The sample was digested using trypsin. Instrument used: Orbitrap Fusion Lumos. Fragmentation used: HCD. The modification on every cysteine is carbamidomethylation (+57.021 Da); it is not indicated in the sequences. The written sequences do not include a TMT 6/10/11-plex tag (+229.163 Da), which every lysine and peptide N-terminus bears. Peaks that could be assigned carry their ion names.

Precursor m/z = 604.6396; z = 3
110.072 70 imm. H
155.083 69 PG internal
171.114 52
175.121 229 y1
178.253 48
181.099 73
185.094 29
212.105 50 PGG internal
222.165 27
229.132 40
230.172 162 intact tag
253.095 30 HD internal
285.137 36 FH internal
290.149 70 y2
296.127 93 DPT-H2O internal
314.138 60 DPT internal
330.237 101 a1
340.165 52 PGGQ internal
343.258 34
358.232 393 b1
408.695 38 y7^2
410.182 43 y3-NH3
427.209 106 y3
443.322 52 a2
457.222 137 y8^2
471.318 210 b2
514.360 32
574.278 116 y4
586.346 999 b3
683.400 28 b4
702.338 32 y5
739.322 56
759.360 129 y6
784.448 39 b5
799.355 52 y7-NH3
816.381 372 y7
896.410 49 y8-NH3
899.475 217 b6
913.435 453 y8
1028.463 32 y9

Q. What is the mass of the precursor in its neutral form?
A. 1810.897 Da = 3 × (m/z − 1.00728).

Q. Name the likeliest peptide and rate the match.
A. QIDPTDPGGQFHDR
Confidence: secure, 99%

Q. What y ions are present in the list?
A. y1, y2, y3, y4, y5, y6, y7, y8 and y9.